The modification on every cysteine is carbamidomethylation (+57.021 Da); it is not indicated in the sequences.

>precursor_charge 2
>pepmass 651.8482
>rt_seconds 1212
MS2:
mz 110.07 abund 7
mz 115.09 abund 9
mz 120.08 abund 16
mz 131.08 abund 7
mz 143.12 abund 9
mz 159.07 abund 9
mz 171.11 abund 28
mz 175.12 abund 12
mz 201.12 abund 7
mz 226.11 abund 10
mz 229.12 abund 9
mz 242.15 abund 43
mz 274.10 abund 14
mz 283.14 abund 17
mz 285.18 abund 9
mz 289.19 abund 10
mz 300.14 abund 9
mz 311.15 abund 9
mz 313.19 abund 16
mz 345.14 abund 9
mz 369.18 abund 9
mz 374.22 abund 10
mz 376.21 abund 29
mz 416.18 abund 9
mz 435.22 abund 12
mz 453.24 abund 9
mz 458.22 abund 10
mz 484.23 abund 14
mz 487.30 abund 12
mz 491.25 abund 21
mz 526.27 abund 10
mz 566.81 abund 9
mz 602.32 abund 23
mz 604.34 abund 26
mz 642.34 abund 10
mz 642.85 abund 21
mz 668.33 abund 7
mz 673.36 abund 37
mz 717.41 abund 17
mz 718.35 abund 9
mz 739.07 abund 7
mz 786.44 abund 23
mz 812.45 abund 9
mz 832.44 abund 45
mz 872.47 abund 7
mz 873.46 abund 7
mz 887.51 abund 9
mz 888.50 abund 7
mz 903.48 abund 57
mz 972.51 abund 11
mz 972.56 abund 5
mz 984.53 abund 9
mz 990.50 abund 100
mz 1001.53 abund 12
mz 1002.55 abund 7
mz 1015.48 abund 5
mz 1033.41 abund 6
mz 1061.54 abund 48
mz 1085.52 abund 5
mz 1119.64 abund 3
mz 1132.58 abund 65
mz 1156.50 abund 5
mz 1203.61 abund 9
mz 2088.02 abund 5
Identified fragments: 289.19 y3; 376.21 y4; 491.25 y5; 604.34 y6; 717.41 y7; 832.44 y8; 903.48 y9; 990.50 y10; 1061.54 y11; 1132.58 y12; 1203.61 y13; 602.32 y13++; 242.15 b3; 313.19 b4; 812.45 b9; 201.12 y2-NH3; 972.51 y10-H2O; 453.24 b6-H2O; 642.85 p-H2O++; 274.10 int SAD; 345.14 int ASAD
Candidate: VAAASADILDSAAK - confident, 99%
Modified residues: none | Molecular formula: C55H95N15O21 | Share of listed intensity explained: 57% | Observed mass: 1301.682 Da | Residues the ladder does not order: A12-K14

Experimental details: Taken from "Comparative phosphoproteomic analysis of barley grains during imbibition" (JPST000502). Sample details: organism: Hordeum vulgare; strain: Golden Promise; material: embryo; extract: phosphopeptide enrichment (HAMMOC, titania). The proteins had been digested by trypsin. Which instrument? TripleTOF 5600.